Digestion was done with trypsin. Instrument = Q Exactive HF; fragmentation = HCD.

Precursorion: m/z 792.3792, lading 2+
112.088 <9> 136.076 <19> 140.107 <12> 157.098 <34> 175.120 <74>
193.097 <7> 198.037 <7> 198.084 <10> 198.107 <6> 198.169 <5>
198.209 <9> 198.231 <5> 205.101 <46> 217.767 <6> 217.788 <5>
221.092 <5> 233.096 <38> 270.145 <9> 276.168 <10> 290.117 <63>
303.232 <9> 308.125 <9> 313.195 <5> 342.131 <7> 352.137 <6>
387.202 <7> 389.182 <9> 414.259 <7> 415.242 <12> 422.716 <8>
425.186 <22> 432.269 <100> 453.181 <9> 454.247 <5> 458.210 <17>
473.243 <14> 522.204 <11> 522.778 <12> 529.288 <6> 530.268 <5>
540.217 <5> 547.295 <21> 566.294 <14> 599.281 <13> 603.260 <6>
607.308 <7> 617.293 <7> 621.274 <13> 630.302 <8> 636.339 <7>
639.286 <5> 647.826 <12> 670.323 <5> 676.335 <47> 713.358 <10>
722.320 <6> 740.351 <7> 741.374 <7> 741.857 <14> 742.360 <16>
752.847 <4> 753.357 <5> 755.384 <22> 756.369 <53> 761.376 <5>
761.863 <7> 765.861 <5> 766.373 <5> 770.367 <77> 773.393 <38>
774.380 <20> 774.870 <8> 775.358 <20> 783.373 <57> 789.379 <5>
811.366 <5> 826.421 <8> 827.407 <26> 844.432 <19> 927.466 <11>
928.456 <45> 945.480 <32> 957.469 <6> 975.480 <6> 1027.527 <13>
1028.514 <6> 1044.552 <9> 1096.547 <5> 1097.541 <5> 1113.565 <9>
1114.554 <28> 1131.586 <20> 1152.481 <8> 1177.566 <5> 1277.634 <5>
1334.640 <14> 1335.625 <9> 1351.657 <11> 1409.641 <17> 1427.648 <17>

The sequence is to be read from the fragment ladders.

Charge 2+ and m/z 792.3792 put the neutral mass of the precursor at 1582.744 Da.

From a start of water plus a proton (19.018), the y ions read from the C-terminal end:
y1 175.120: +156.102 = R
y3 432.269: +257.149 = a gap that could be E + K, or R + T
y4 547.295: +115.026 = D
y5 676.335: +129.040 = E
y6 773.393: +97.058 = P
y7 844.432: +71.039 = A
y8 945.480: +101.048 = T
y9 1044.552: +99.072 = V
y10 1131.586: +87.034 = S
y12 1351.657: +220.071 = a gap that could be G + Y
The whole peptide (MH+) lies 232.09 above the last y ion, matching a gap that could be M + T

With a proton (1.007) as the starting point, the b ladder from the N-terminus reads:
b2 233.096: +232.089 = a gap that could be M + T
b3 290.117: +57.021 = G
b4 453.181: +163.064 = Y
b5 540.217: +87.036 = S
b6 639.286: +99.069 = V
b8 811.366: +172.080 = a gap that could be A + T
b 1152.481: +341.115 = residues not identified by this step
b 1409.641: +257.160 = a gap that could be R + T
Step from the last b ion to MH+ less water: 156.10 = R

Sequence with mass gaps: <gap 232.089>GYSVTAPED<gap 257.160>R.

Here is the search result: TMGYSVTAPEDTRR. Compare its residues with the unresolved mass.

232.089: TM, 232.088 by calculation
257.160: TR, 257.149 by calculation
The peptide's calculated mass is 1582.741 Da.

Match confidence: 0.99
Interpreted peaks:
432.27,y3
175.12,y1
290.12,b3
783.37,prec-H2O(2+)
756.37,y6-NH3
676.34,y5
205.10,a2
928.46,y8-NH3
233.10,b2
773.39,y6
945.48,y8
1114.55,y10-NH3
827.41,y7-NH3
425.19,a4
755.38,y6-H2O
547.30,y4
1131.59,y10
844.43,y7
136.08,imm(Y)
1409.64,b13
742.36,y13(2+) 13C
566.29,y10(2+)
1334.64,y12-NH3
741.86,y13(2+)
473.24,y8(2+)
599.28,int(PEDTR)
1027.53,y9-NH3
621.27,b6-H2O
647.83,y11(2+)
522.78,y9(2+)
415.24,y3-NH3
927.47,y8-H2O
1351.66,y12
522.20,b5-H2O
308.13,int(GYS)
1113.57,y10-H2O
1044.55,y9
453.18,b4
270.15,int(TAP)
112.09,imm(R-NH3)
1152.48,b11
826.42,y7-H2O
422.72,y7(2+)
342.13,int(PED)
414.26,y3-H2O
193.10,int(GY-CO)
722.32,b7-H2O
529.29,y4-H2O
352.14,int(MGY)
811.37,b8
221.09,int(GY)
540.22,b5
530.27,y4-NH3
639.29,b6